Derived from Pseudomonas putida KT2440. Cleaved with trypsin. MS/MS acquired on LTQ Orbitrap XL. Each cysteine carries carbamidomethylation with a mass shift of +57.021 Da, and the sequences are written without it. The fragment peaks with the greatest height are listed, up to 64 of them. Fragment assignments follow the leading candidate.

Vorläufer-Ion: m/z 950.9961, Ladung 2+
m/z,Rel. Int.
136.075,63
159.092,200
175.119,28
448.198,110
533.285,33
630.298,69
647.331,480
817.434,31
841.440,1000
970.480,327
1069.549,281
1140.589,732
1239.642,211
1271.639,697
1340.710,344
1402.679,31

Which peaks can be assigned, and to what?
175.119 y1, 647.331 y5, 841.440 y7, 970.480 y8, 1069.549 y9, 1140.589 y10, 1239.642 y11, 1340.710 y12, 448.198 b4, 630.298 y5-NH3, 159.092 imm W

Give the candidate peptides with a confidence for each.
FGWGLTVAVEPPELETR - confident

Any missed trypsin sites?
It has none.